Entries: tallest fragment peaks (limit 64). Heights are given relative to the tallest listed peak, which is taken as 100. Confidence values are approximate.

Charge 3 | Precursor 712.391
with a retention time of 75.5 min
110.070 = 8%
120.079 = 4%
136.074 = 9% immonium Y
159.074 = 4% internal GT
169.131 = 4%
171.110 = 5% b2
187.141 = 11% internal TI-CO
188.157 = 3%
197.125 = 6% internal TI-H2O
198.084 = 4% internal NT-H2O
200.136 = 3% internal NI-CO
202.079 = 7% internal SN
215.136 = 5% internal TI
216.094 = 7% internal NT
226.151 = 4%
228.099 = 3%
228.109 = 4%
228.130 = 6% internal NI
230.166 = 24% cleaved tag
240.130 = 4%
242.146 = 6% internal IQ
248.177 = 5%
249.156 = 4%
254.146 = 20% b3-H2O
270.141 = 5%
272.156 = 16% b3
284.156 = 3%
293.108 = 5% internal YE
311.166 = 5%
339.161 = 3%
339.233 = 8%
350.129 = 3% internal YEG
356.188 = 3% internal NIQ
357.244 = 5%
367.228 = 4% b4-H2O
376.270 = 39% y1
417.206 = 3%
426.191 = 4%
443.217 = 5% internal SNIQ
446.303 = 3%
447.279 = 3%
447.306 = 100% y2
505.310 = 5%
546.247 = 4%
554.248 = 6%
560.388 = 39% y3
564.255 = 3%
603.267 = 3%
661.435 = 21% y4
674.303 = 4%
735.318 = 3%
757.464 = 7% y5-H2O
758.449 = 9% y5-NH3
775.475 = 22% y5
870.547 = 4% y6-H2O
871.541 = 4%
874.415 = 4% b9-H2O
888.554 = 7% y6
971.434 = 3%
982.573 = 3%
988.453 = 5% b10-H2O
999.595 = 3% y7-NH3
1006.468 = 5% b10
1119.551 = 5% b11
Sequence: IGTIYEGASNIQLNTIAK(+229.16)
Certainty: secure, 99%
Not ruled out: n/a
Mods: a TMT 6/10/11-plex tag on K18; Chemical formula: C92[13C]4H160N23[15N]O30; Cleavages seen: 10 of 17; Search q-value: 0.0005; Protein match: Short/branched chain specific acyl-CoA dehydrogenase, mitochondrial (Acadsb, Q9DBL1); Protein's organism: Mus musculus; Measured neutral mass: 2134.151 Da; Residues whose order the peaks leave open: I1-G2, I4-N10

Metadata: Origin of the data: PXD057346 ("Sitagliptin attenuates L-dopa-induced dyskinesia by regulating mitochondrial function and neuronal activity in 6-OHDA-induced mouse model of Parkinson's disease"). Species: Mus musculus. Enzymatic digestion was performed using trypsin. Recorded with HCD fragmentation (instrument: Orbitrap Exploris 240).